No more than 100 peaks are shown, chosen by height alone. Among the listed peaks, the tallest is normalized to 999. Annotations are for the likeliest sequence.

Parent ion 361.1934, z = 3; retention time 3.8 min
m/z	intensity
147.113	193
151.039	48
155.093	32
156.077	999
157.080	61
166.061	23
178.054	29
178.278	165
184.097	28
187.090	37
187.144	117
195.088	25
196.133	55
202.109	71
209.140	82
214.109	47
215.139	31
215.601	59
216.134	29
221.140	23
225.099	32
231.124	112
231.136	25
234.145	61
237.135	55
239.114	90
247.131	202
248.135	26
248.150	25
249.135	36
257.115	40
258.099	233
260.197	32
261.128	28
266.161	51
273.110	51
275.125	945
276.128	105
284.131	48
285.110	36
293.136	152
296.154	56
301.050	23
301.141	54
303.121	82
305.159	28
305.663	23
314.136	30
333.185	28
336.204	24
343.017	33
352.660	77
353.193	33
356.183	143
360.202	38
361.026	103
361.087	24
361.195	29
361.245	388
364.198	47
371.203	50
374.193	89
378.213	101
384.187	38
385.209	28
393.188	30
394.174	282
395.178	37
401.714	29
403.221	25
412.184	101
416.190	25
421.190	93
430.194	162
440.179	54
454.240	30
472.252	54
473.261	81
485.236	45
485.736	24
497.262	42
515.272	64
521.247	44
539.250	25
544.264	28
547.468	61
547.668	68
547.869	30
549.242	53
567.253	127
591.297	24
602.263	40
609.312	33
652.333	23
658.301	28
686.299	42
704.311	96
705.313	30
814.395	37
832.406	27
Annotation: y1 147.113 | y2 234.145 | y3 371.203 | y4 472.252 | y5 609.312 | y5++ 305.159 | b2 275.125 | b3 374.193 | b4 473.261 | b4++ 237.135 | y2-H2O 216.134 | y3-H2O 353.193 | y4-H2O 454.240 | y5-H2O 591.297 | y5-H2O++ 296.154 | b2-H2O 257.115 | a2 247.131 | precursor+++ 361.195 | int HVV 336.204 | a2 13C 248.135 | b2 13C 276.128 | y5++ 13C 305.663
Leading candidate: HHVVHTHSK (near certain)
PTMs: none; Elemental formula: C47H72N18O12; Monoisotopic mass: 1080.5577 Da; Share of listed intensity explained: 27%; Cleavages seen: 7 of 8; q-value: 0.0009; Measured neutral mass: 1080.558 Da; Residues whose order the peaks leave open: none

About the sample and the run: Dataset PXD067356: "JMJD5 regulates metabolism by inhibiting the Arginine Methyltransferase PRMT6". Species in the dataset: Homo sapiens and Mus musculus. Sample details: genotype: JMJD5 catalytically dead mutant. The protein sample was treated with trypsin for digestion. How were the spectra acquired? On Orbitrap Fusion Lumos, using HCD.